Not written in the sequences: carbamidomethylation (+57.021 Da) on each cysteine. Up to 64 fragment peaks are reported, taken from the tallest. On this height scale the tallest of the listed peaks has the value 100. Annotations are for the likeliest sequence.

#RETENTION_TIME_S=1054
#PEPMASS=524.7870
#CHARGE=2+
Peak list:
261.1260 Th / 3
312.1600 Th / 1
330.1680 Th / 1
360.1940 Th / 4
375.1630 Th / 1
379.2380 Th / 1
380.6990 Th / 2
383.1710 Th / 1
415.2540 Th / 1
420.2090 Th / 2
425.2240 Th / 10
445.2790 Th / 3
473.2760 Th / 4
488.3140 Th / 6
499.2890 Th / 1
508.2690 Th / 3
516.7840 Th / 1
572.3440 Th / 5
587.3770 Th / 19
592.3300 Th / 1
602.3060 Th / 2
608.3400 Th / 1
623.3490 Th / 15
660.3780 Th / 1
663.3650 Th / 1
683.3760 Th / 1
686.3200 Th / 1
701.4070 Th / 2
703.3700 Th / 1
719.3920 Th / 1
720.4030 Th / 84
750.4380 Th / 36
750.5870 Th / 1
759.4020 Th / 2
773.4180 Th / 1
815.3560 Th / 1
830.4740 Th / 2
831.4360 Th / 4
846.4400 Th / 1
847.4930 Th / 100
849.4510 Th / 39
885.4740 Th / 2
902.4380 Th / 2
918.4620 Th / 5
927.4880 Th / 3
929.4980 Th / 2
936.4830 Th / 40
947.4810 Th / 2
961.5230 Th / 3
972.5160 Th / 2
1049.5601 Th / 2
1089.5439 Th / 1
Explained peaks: internal PYV (360.1940) | internal NPY (375.1630) | internal PYVI (473.2760) | y4+ (488.3140) | internal PYVIV (572.3440) | y5+ (587.3770) | y6+ (750.4380) | b7+ (773.4180) | y7-NH3+ (830.4740) | y7+ (847.4930)
Best hit: SNPYVIVEK (confidence 99%)
Modifications: none
Elemental formula: C48H77N11O15
Monoisotopic mass: 1047.5601 Da
Intensity explained: 41%
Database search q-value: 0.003
Neutral mass: 1047.559 Da
Peptide ends: one end was not made by the enzyme
Order not fixed by the main ion series: S1-N2, I6-V7, E8-K9

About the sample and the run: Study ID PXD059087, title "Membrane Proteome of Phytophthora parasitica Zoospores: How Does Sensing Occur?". The sample material stems from Phytophthora nicotianae. Peptides were generated by digestion with trypsin. Source instrument: timsTOF Pro.